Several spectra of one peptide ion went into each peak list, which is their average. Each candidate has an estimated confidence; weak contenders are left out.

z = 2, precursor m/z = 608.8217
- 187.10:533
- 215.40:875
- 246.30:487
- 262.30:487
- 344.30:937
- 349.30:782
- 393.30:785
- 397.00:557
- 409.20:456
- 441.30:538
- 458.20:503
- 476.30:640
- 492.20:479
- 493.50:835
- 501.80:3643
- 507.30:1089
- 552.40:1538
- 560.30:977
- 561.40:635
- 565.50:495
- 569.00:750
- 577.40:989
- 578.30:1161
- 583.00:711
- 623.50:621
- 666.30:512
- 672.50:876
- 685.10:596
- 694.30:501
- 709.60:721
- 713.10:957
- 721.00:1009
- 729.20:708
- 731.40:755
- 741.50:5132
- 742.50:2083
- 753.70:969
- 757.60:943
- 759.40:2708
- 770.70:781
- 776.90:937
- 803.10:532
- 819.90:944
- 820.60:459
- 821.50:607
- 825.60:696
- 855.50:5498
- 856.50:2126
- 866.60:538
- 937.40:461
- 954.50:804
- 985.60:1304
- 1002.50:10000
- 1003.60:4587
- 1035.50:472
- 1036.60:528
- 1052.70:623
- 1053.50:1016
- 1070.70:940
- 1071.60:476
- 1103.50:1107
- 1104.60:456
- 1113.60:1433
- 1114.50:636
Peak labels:
  1002.50 y8
  855.50 y7
  741.50 y6
  1003.60 y8 13C
  501.80 y8++
  856.50 y7 13C
  742.50 y6 13C
  552.40 y9++
  985.60 y8-NH3
  1103.50 y9
  507.30 y4
  1053.50 b9-NH3
  577.40 y5-NH3
  1070.70 b9
  344.30 b3-H2O
  215.40 b2
  954.50 b8-NH3
  393.30 y3
  476.30 b4
  1052.70 b9-H2O
  623.50 b5
  187.10 a2
  458.20 b4-H2O
  246.30 y2
  1071.60 b9 13C
  1104.60 y9 13C
Shortlist:
* LTFNFSNFVK [very strong]
PTMs: none; Bond coverage: 9 of 9; Protein's organism: Schizosaccharomyces pombe; Residues the ladder does not order: none

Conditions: The sample comes from Schizosaccharomyces pombe. Fragmented by CID. MS2 resolution: low (0.5 m/z tolerance).